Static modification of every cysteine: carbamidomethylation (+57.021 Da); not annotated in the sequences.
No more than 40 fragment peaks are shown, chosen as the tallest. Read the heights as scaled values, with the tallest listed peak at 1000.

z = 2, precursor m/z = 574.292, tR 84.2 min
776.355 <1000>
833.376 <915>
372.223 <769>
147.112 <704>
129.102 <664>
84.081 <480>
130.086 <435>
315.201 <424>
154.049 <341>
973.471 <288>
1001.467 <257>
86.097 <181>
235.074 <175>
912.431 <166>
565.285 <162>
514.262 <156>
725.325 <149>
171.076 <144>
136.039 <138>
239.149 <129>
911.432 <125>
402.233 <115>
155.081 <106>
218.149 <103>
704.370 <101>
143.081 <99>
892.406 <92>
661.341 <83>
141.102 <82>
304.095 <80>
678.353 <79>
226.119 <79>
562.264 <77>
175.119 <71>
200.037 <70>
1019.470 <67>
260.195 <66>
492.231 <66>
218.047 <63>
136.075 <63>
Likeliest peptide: VREEFDGPAK
Confidence: high
Competing matches: none close
Modifications: none; Chemical formula: C50H78N14O17; Calculated monoisotopic mass: 1146.5669 Da; Intensity explained: 74%; Bond coverage: 6 of 9; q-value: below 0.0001; Measured neutral mass: 1146.569 Da
Assigned peaks: y1+ = 147.112, y2+ = 218.149, y3+ = 315.201, y4+ = 372.223, y8+ = 892.406, b4+ = 514.262, b6+ = 776.355, b7+ = 833.376, b9+ = 1001.467, y1-H2O+ = 129.102, y1-NH3+ = 130.086, b2-NH3+ = 239.149, b9-H2O++ = 492.231, a9+ = 973.471, precursor-H2O++ = 565.285, int(GP) = 155.081, int(GPA) = 226.119, int(REEF) = 562.264, Imm-K-NH3 = 84.081

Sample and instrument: Taxonomy: Danio rerio. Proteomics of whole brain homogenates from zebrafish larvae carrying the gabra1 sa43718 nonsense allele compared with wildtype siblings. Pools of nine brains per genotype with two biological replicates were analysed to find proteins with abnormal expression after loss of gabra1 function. The enzyme used for digestion was trypsin. Instrument: Q Exactive.